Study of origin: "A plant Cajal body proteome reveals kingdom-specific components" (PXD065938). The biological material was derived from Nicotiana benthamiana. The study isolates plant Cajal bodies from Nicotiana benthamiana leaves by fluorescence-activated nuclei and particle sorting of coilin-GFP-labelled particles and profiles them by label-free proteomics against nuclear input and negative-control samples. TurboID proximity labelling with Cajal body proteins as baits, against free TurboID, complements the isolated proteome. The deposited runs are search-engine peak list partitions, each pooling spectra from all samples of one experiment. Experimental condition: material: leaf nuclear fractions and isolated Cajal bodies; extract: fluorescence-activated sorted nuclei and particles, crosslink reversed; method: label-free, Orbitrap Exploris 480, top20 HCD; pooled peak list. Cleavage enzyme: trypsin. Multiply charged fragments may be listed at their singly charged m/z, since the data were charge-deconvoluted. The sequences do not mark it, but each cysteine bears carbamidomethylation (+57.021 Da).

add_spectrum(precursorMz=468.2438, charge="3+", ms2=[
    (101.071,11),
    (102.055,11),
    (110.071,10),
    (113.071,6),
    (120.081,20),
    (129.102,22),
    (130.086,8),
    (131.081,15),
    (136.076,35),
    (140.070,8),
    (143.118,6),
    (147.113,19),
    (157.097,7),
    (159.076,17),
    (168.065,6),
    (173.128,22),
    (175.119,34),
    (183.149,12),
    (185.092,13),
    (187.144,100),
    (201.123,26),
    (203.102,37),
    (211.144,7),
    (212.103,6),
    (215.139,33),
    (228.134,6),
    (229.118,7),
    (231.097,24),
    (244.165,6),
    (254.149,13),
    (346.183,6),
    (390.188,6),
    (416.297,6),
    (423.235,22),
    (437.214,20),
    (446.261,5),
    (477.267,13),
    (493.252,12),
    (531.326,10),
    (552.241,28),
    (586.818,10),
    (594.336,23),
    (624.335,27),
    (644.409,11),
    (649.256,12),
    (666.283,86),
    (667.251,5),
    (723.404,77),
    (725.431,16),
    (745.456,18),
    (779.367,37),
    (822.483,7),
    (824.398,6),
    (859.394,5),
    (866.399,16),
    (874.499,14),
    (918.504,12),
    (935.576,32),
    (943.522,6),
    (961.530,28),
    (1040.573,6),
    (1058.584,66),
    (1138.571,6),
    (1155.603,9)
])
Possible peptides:
- TENPSETLDLKR - very strong
Modified residues: none
Formula: C58H99N17O23
Bond coverage: 9 of 11
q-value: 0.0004
Observed mass: 1401.710 Da
Residues whose order the peaks leave open: T1-E2, L10-K11
Annotation: y1 (175.12), y3 (416.30), y4 (531.33), y5 (644.41), y6 (745.46), y7 (874.50), y8 (961.53), y9 (1058.58), y10²⁺ (586.82), b2 (231.10), y8-H2O (943.52), y9-H2O (1040.57), y10-NH3 (1155.60), a2 (203.10), imm E (102.06)